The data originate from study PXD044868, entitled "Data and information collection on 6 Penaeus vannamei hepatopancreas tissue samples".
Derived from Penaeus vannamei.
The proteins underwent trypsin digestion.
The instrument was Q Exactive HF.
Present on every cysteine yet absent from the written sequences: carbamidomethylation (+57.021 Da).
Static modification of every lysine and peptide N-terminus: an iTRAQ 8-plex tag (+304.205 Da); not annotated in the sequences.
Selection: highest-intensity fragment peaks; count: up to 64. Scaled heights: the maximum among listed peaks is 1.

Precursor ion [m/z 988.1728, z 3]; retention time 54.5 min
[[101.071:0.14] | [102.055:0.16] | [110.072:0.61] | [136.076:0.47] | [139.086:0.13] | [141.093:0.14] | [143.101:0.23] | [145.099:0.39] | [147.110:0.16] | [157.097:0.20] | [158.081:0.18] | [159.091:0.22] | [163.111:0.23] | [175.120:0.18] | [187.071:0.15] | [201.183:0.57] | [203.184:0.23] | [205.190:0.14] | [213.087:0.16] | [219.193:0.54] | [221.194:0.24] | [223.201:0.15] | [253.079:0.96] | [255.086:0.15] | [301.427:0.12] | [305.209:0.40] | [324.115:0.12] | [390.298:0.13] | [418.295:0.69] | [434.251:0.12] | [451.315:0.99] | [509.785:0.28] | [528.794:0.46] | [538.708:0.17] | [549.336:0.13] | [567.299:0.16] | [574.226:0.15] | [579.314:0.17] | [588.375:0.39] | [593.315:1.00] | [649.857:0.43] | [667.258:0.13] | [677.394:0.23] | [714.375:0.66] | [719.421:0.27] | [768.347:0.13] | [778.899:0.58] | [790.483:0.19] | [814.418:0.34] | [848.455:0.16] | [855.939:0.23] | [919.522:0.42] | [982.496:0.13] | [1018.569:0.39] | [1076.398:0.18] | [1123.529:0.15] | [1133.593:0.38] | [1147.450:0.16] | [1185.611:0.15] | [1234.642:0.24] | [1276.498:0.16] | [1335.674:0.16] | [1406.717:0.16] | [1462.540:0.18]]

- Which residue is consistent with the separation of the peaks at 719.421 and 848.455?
  The residue mass of glutamate (E) is 129.043, which matches the gap of 129.034.

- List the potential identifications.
  IMQLEHELEEATTN[+0.9840]GLEMHK [firm]

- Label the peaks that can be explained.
  101.07 immonium Q, 102.06 immonium E, 110.07 immonium H, 390.30 a1, 418.30 b1, 451.32 y1, 509.79 y6++, 528.79 b6++, 549.34 b2, 567.30 y7++, 588.38 y2, 593.32 b7++, 649.86 b8++, 677.39 b3, 714.38 b9++, 719.42 y3, 778.90 b10++, 790.48 b4, 814.42 b11++, 848.46 y4, 855.94 b12-H2O++, 919.52 b5, 982.50 prec-NH3+++, 1018.57 y6, 1133.59 y7, 1185.61 b7, 1234.64 y8, 1335.67 y9, 1406.72 y10

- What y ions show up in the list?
  y1, y2, y3, y4, y6, y7, y8, y9 and y10.